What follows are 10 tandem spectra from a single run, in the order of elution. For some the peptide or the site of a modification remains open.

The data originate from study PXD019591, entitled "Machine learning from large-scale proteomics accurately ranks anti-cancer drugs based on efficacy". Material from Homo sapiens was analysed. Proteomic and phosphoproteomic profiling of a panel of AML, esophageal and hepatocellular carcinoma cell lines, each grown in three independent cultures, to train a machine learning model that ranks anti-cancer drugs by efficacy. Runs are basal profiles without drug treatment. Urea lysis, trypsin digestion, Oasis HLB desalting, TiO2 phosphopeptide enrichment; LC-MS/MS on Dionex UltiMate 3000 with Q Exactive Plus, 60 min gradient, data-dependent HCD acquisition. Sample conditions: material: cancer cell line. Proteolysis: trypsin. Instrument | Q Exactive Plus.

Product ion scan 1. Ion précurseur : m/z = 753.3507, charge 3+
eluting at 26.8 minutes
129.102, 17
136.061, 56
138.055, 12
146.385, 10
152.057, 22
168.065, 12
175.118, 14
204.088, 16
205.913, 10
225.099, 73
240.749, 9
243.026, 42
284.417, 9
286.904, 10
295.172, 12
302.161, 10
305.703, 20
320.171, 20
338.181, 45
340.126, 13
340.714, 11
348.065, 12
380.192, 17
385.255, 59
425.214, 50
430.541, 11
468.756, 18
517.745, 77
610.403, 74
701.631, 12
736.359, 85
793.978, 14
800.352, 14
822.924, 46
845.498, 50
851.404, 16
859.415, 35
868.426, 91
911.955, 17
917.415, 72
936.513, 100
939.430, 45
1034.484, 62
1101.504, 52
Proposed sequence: LSHSPGTSNQSQPC(+57.02)S(+79.97)PKPIR, probability 0.90
Fragment matches: {"y1": 175.118, "y3": 385.255, "y5": 610.403, "y5++": 305.703, "y8": 1034.484, "y8++": 517.745, "y16++": 917.415, "b3": 338.181, "b4": 425.214, "y8-H3PO4": 936.513, "y8-H3PO4++": 468.756, "y16-H3PO4++": 868.426, "y17-H3PO4++": 911.955, "b3-H2O": 320.171, "internal SH": 225.099}

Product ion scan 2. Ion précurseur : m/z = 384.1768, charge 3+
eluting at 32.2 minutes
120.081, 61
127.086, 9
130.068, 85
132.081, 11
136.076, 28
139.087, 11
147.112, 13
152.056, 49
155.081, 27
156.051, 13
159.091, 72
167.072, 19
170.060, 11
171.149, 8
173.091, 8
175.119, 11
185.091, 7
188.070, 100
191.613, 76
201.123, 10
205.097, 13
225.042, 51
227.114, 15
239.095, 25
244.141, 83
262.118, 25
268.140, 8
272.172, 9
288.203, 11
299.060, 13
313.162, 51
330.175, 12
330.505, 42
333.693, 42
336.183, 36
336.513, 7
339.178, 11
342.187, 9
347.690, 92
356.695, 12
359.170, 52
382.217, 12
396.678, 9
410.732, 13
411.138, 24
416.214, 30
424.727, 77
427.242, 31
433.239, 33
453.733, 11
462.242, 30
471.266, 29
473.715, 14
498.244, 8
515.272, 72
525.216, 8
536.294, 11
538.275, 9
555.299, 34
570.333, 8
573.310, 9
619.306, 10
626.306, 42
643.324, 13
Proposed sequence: SRS(+79.97)PQRPGW, probability 0.98
Fragment matches: {"y1": 205.097, "y2": 262.118, "y3": 359.170, "y4": 515.272, "y5": 643.324, "b2": 244.141, "b3": 411.138, "b6++": 396.678, "b8++": 473.715, "y4-NH3": 498.244, "y5-NH3": 626.306, "b2-NH3": 227.114, "b3-H3PO4": 313.162, "b5-H3PO4": 538.275, "b6-H3PO4++": 347.690, "b8-H3PO4++": 424.727, "internal PQR": 382.217, "internal PQRPG": 536.294, "imm. W": 159.091}

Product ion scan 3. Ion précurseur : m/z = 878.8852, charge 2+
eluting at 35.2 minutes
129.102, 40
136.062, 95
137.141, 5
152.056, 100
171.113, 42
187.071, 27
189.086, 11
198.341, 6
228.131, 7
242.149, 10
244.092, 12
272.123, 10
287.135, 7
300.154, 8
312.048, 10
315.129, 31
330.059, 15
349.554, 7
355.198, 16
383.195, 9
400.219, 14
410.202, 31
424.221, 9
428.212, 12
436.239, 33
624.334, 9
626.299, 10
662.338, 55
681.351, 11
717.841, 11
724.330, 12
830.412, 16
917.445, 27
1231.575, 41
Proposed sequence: LGAGEGGEASVS(+79.97)PEKTST, probability 0.85; else LGAGEGGEAS(+79.97)VSPEKTST, probability 0.05
Fragment matches for the first candidate: {"y4": 436.239, "y6": 662.338, "b2": 171.113, "b3": 242.149, "b5": 428.212, "y2-H2O": 189.086, "y13-H3PO4": 1231.575, "b5-H2O": 410.202, "b9-H2O": 724.330, "a5": 400.219, "internal GEG": 244.092, "internal GAGE": 315.129, "internal PEK": 355.198}

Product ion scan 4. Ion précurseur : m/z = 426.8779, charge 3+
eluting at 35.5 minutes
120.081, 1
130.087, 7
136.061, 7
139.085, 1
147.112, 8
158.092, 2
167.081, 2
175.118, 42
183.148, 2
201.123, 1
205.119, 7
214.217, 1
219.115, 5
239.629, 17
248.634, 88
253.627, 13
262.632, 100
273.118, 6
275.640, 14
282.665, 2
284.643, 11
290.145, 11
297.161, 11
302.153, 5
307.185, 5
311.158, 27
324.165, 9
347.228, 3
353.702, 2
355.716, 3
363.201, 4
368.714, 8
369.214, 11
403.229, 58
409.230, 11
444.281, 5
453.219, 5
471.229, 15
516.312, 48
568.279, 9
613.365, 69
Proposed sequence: SGRTS(+79.97)PPLLDR, probability 0.75; else SGRT(+79.97)SPPLLDR, probability 0.15; else S(+79.97)GRTSPPLLDR, probability 0.10
Fragment matches for the first candidate: {"y1": 175.118, "y2": 290.145, "y3": 403.229, "y4": 516.312, "y5": 613.365, "y5++": 307.185, "y6++": 355.716, "y1-NH3": 158.092, "y2-NH3": 273.118, "b5-H3PO4": 471.229, "b6-H3PO4": 568.279, "b6-H3PO4++": 284.643}

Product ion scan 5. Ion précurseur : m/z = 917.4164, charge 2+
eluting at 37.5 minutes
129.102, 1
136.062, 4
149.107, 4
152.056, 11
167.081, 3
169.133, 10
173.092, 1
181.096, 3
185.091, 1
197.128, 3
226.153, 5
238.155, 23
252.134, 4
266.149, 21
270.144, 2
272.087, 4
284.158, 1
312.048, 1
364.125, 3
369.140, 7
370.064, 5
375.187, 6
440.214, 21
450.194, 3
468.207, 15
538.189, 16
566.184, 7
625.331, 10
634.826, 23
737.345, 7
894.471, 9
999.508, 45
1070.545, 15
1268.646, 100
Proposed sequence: SDS(+79.97)PVPTAPTSGGPKPSTA, probability 0.75; else S(+79.97)DSPVPTAPTSGGPKPSTA, probability 0.15
Fragment matches for the first candidate: {"y4": 375.187, "y11": 999.508, "y12": 1070.545, "y14": 1268.646, "y14++": 634.826, "b3": 370.064, "b5": 566.184, "y2-H2O": 173.092, "b3-H3PO4": 272.087, "b4-H3PO4": 369.140, "b5-H3PO4": 468.207, "b8-H3PO4": 737.345, "a5": 538.189, "internal PS-H2O": 167.081, "internal PV-CO": 169.133, "internal PS": 185.091, "internal PV": 197.128, "internal PK": 226.153, "internal PTA-H2O": 252.134, "internal PTA": 270.144, "internal S(+79.97)PV": 364.125}

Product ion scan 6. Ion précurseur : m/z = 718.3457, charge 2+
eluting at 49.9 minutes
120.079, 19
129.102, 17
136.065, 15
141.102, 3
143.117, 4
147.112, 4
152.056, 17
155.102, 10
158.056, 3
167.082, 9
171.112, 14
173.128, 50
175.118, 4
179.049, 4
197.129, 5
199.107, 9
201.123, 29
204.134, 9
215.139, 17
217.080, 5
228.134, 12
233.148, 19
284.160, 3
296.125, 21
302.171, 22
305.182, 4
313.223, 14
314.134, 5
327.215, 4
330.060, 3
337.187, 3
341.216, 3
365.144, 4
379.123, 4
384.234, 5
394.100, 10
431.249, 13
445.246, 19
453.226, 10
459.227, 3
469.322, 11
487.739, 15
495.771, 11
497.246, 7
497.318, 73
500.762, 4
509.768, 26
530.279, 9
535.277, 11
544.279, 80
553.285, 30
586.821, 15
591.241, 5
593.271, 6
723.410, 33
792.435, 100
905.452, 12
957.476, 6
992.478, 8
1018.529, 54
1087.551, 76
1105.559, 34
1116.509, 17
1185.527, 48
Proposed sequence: LGGLRPES(+79.97)PESLT, probability 0.99
Fragment matches: {"y2": 233.148, "b2": 171.112, "b3": 228.134, "b4": 341.216, "b5": 497.318, "b7": 723.410, "b10": 1116.509, "y2-H2O": 215.139, "y3-H2O": 302.171, "b8-H3PO4": 792.435, "b9-H3PO4++": 445.246, "b10-H3PO4": 1018.529, "b10-H3PO4++": 509.768, "b11-H3PO4": 1105.559, "b11-H2O": 1185.527, "b11-H3PO4++": 553.285, "b11-H2O++": 593.271, "a2": 143.117, "a4": 313.223, "a5": 469.322, "internal SL-CO": 173.128, "internal SL": 201.123, "internal ES": 217.080, "internal PES-H2O": 296.125, "internal PES": 314.134, "internal GLR": 327.215, "internal GGLR": 384.234, "internal PES(+79.97)": 394.100}

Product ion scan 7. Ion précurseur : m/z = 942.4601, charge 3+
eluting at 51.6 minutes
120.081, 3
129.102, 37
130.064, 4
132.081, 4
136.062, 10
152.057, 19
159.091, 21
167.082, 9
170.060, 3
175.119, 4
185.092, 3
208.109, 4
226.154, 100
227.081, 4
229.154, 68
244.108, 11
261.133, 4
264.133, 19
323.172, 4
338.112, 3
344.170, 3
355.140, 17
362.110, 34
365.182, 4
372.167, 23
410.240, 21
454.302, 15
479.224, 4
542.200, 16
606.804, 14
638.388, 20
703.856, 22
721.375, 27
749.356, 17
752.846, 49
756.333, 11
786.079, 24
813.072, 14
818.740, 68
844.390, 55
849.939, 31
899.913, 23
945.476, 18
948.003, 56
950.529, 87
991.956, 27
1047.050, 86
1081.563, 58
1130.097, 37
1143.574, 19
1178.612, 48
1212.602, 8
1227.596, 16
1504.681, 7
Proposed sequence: WGQPPS(+79.97)PTPVPRPPDADPNTPSPKPL, probability 0.90
Fragment matches: {"y2": 229.154, "y4": 454.302, "y6": 638.388, "y9": 950.529, "y16++": 849.939, "y18++": 948.003, "y20++": 1047.050, "y23++": 1227.596, "y23+++": 818.740, "b2": 244.108, "b3": 372.167, "y21-H3PO4++": 1081.563, "y22-H3PO4++": 1130.097, "y23-H3PO4++": 1178.612, "b3-NH3": 355.140, "a3": 344.170, "internal PS-H2O": 167.082, "internal PS": 185.092, "internal PK": 226.154, "internal QPP": 323.172, "internal PPS(+79.97)": 362.110, "internal PSPK": 410.240, "imm. W": 159.091}

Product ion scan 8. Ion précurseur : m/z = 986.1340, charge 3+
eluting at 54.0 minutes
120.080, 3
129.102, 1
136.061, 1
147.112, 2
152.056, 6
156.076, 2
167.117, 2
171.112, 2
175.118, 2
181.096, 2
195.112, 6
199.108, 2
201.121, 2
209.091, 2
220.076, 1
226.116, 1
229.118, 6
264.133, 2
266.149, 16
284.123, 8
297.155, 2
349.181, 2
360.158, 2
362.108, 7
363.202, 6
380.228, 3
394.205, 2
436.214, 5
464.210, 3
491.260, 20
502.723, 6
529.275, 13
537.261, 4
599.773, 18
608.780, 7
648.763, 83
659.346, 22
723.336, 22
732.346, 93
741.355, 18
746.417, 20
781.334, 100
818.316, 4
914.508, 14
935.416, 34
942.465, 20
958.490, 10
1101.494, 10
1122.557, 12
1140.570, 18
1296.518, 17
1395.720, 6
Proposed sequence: VGVPPPAQPAPGEPTPPAPPS(+79.97)PDWTSSSR, probability 0.90
Fragment matches: {"y1": 175.118, "y3": 349.181, "y4": 436.214, "y5": 537.261, "y6": 723.336, "y8": 935.416, "y11": 1296.518, "y11++": 648.763, "y14++": 781.334, "b8": 746.417, "b10": 914.508, "b15": 1395.720, "y9-H3PO4++": 502.723, "y10-H3PO4": 1101.494, "y11-H3PO4++": 599.773, "y14-H3PO4++": 732.346, "a2": 129.102, "internal PP-CO": 167.117, "internal PT-CO": 171.112, "internal PT-H2O": 181.096, "internal PP": 195.112, "internal PT": 199.108, "internal QP": 226.116, "internal PPA": 266.149, "internal PGE": 284.123, "internal PAQ": 297.155, "internal PPS(+79.97)": 362.108, "internal PPPA": 363.202, "internal PPAQ": 394.205, "internal PPPAQ": 491.260}

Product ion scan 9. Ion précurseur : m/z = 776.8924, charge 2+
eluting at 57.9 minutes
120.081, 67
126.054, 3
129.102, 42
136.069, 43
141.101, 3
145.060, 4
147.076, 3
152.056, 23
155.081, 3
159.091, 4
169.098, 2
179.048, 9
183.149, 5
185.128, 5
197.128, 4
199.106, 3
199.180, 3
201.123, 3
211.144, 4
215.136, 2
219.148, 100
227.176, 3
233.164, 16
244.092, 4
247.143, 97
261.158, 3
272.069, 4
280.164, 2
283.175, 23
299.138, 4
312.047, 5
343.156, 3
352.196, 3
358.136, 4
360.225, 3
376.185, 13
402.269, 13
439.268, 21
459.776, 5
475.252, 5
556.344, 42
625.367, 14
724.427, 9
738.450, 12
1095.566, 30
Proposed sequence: VFIDQNLS(+79.97)PGKGVV, probability 0.99
Fragment matches: {"y4": 402.269, "y6": 556.344, "b2": 247.143, "b3": 360.225, "b4": 475.252, "y7-H3PO4": 625.367, "y8-H3PO4": 738.450, "y11-H3PO4": 1095.566, "a2": 219.148, "internal PG": 155.081, "internal FI-CO": 233.164, "internal DQ": 244.092, "internal FI": 261.158, "internal PGK": 283.175, "internal DQN": 358.136, "internal FID": 376.185, "imm. F": 120.081}

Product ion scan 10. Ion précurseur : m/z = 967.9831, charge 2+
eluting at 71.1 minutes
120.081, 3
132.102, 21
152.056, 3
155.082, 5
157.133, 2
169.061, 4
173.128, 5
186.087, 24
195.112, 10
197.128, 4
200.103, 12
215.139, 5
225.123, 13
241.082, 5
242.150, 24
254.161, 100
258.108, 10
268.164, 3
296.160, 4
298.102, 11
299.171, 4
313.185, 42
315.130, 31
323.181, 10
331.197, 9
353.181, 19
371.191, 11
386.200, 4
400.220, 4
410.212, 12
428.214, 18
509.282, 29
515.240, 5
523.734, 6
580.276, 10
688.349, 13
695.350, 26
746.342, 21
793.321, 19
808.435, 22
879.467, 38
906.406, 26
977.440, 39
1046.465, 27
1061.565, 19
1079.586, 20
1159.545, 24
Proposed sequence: RPS(+79.97)SVGELASLGQELQAI, probability 0.70; else RPSS(+79.97)VGELASLGQELQAI, probability 0.25
Fragment matches for the first candidate: {"y1": 132.102, "y3": 331.197, "b2": 254.161, "b7": 793.321, "b8": 906.406, "b9": 977.440, "b14++": 746.342, "y3-H2O": 313.185, "b3-H3PO4": 323.181, "b4-H3PO4": 410.212, "b5-H3PO4": 509.282, "b7-H3PO4": 695.350, "b8-H3PO4": 808.435, "b9-H3PO4": 879.467, "b10-H2O": 1046.465, "b10-H2O++": 523.734, "b11-H3PO4": 1079.586, "b11-H2O": 1159.545, "b11-H2O++": 580.276, "internal GQ": 186.087, "internal QA": 200.103, "internal LQ": 242.150, "internal QE": 258.108, "internal LGQ": 299.171, "internal GQE": 315.130, "internal QEL-H2O": 353.181, "internal QEL": 371.191, "internal SLGQ": 386.200, "internal LGQE": 428.214}